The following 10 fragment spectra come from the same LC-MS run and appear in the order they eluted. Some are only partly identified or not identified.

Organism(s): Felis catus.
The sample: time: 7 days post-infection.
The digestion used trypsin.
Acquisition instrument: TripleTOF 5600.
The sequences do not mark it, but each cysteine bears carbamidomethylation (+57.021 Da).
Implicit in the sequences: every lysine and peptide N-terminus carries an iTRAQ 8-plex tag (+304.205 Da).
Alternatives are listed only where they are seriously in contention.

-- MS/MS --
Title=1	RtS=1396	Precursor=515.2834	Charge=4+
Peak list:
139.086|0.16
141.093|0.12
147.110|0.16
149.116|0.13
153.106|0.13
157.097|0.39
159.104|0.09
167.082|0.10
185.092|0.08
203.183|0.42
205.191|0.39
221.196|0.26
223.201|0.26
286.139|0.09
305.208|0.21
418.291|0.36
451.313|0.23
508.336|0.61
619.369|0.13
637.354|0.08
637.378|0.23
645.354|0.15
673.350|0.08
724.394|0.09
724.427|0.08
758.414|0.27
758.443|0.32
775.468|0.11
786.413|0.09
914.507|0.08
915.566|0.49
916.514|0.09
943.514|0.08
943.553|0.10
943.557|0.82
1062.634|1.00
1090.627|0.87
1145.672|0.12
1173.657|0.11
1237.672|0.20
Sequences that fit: {"ISNRPAFM[Oxidation]PSEGK": "99%"}
Mass error: -7.0 ppm
Share of listed intensity explained: 62%
Peaks accounted for:
157.097: int PS-CO
167.082: int PS-H2O
185.092: int PS
418.291: b_1
451.313: y_1
508.336: y_2
619.369: b_3
637.378: y_3
758.443: b_4-NH3
775.468: b_4
915.566: a_6
943.557: b_6
1062.634: a_7
1090.627: b_7
1173.657: b_8-CH4SO
1237.672: b_8

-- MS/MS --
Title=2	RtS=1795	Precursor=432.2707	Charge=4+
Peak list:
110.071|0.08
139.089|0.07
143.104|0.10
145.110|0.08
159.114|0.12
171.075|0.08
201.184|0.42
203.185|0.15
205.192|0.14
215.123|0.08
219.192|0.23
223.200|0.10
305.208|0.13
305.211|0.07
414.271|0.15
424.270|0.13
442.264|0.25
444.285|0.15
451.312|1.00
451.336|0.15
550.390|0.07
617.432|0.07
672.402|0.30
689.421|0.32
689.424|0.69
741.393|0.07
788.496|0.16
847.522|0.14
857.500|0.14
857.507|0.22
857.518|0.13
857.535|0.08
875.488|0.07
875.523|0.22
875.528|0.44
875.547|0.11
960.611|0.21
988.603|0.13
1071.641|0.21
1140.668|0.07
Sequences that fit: {"RLDVSLTSVK": "99%"}
Mass error: -4.2 ppm
Share of listed intensity explained: 45%
Peaks accounted for:
305.211: tag ion
451.312: y_1
550.390: y_2
672.402: b_3-NH3
689.424: b_3
788.496: b_4
857.518: b_5-H2O
875.528: b_5
960.611: a_6
988.603: b_6
1071.641: b_7-H2O

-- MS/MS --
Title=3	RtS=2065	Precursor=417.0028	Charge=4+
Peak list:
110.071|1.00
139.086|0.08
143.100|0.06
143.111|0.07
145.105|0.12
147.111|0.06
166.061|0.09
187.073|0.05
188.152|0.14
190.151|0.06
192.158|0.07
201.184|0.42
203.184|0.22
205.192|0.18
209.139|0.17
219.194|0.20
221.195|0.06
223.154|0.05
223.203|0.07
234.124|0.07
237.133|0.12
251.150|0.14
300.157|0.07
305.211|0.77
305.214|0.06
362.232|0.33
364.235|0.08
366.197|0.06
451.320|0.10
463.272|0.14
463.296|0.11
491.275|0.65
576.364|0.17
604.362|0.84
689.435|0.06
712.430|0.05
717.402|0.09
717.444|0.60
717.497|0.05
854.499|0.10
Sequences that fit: {"GELIHVFNK": "99%"}
Mass error: -3.0 ppm
Share of listed intensity explained: 57%
Peaks accounted for:
110.071: Imm-H
209.139: int HV-CO
223.154: int IH-CO
237.133: int HV
251.150: int IH
305.214: tag ion
362.232: b_1
364.235: int LIH
451.320: y_1
491.275: b_2
576.364: a_3
604.362: b_3
712.430: y_3
717.444: b_4
854.499: b_5

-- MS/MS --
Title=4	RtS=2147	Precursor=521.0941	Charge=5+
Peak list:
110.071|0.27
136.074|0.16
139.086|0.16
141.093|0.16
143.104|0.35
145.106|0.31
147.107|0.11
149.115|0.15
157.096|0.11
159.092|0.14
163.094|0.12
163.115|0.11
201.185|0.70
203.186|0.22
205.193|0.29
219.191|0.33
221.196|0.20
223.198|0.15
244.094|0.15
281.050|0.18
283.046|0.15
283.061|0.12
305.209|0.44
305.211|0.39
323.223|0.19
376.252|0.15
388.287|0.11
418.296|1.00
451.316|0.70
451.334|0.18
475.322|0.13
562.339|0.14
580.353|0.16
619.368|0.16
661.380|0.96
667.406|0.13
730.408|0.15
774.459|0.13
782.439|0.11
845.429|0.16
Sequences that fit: {"LQDLQGEKDALDSEK": "90%"}
Mass error: -3.2 ppm
Share of listed intensity explained: 36%
Peaks accounted for:
305.211: tag ion
418.296: b_1
451.316: y_1
562.339: y_2-H2O
580.353: y_2
619.368: int GEK
661.380: b_3
774.459: b_4

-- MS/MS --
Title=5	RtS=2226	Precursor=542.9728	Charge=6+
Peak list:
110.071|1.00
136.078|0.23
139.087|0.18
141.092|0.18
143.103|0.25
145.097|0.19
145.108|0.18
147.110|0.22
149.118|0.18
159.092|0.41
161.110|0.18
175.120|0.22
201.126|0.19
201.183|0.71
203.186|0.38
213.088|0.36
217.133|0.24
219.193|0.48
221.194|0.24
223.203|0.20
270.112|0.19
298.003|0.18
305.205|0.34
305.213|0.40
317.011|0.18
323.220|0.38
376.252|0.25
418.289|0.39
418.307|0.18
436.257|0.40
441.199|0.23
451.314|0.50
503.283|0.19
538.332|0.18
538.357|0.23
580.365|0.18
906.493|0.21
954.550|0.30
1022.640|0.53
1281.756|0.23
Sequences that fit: {"LKGDVSSVGLEGPDIDLQGPESK": "60%"}
Peaks accounted for:
305.213: tag ion
418.289: b_1
451.314: y_1
538.357: y_2
1022.640: b_4

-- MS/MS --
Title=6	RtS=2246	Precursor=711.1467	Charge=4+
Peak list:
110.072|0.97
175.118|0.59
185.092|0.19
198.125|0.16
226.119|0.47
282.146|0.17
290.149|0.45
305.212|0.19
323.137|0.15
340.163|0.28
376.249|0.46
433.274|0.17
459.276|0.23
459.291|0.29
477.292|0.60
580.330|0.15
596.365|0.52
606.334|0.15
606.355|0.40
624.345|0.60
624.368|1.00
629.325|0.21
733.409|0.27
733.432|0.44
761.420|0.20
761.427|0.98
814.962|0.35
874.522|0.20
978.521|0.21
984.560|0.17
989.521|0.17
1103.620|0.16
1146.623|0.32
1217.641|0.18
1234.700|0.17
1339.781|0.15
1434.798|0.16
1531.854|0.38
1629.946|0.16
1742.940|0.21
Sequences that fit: {"ATFHIPQNPPSIAPAPLRPLEDR": "99%"}
Mass error: -1.0 ppm
Share of listed intensity explained: 84%
Peaks accounted for:
110.072: Imm-H
175.118: y_1
185.092: int PS
198.125: int PQ-CO
226.119: int PQ
282.146: int PPS
290.149: y_2
305.212: tag ion
340.163: int PQN
376.249: b_1
459.291: b_2-H2O
477.292: b_2
596.365: a_3
606.355: b_3-H2O
624.345: y_17+++
624.368: b_3
629.325: y_5
733.432: a_4
761.427: b_4
814.962: y_15++
874.522: b_5
978.521: y_8-NH3
1146.623: y_10-NH3
1217.641: y_11-NH3
1234.700: y_11
1434.798: y_13
1531.854: y_14
1742.940: y_16

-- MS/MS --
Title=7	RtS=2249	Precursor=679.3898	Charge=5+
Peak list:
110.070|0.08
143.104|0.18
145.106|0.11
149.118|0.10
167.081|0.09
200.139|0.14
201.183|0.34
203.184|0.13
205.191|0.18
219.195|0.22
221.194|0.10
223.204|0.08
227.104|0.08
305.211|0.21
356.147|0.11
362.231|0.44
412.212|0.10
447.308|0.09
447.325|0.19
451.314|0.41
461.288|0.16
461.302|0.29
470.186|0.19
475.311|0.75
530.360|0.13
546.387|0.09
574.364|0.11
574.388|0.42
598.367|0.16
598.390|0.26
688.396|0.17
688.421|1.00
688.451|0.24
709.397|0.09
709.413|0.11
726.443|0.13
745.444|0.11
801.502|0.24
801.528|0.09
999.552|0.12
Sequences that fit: {"GLVNLQSGAPKPEENPSLNIQFK": "90%"}
Mass error: -3.1 ppm
Share of listed intensity explained: 57%
Peaks accounted for:
305.211: tag ion
362.231: b_1
447.325: a_2
451.314: y_1
470.186: int PEEN
475.311: b_2
530.360: int PK
546.387: a_3
574.388: b_3
598.390: y_2
688.421: b_4
709.413: y_3-NH3
726.443: y_3
801.502: b_5
999.552: b_7-NH3

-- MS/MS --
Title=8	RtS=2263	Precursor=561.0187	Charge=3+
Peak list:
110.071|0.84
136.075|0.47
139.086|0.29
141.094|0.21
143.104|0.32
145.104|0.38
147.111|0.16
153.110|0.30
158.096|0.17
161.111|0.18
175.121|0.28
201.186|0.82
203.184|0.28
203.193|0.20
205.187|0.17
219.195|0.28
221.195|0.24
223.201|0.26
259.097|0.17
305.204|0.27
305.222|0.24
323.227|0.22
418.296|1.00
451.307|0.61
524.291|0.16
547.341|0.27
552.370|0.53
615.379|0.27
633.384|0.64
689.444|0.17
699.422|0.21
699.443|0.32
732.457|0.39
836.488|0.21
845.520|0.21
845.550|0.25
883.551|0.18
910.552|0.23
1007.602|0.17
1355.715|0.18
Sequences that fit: {"ISQVLHFTK": "90%"}
Mass error: +9.4 ppm
Share of listed intensity explained: 35%
Peaks accounted for:
110.071: Imm-H
418.296: b_1
552.370: y_2
615.379: b_3-H2O
633.384: b_3
699.443: y_3
732.457: b_4
836.488: y_4
845.550: b_5

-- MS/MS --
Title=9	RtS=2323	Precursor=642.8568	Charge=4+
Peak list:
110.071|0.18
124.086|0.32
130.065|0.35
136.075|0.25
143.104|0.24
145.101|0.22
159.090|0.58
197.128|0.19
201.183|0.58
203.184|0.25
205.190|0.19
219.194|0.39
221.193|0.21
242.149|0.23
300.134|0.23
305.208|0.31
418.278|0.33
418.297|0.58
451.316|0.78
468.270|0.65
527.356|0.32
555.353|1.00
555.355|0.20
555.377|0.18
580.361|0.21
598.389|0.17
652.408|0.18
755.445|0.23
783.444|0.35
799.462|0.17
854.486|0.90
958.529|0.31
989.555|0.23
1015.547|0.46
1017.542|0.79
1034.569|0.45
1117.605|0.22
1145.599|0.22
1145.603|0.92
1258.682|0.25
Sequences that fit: {"IHPMAYQLQLQAASNFK": "99%"}
Mass error: -6.3 ppm
Share of listed intensity explained: 45%
Peaks accounted for:
110.071: Imm-H
136.075: Imm-Y
242.149: int QL
418.297: b_1
451.316: y_1
527.356: a_2
555.355: b_2
598.389: y_2
652.408: b_3
783.444: b_4
799.462: y_4
854.486: b_5
989.555: a_6
1017.542: b_6
1117.605: a_7
1145.603: b_7
1258.682: b_8

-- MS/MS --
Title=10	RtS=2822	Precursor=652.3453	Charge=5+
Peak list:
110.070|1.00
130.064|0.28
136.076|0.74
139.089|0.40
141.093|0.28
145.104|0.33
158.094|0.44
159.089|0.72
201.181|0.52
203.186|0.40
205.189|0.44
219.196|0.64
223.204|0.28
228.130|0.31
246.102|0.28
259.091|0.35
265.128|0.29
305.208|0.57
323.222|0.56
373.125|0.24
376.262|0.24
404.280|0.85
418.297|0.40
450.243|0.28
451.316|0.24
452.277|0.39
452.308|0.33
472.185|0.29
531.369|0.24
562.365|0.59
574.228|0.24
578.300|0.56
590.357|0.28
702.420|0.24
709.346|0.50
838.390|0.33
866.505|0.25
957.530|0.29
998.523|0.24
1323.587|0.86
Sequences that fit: {"VWLYEGSHLLKPCDLEMQFQR": "90%"}
Mass error: -2.6 ppm
Share of listed intensity explained: 44%
Peaks accounted for:
110.070: Imm-H
136.076: Imm-Y
158.094: y_1-NH3
159.089: Imm-W
404.280: b_1
450.243: y_3
562.365: a_2
578.300: y_4
590.357: b_2
709.346: y_5
838.390: y_6
866.505: b_4
1323.587: y_10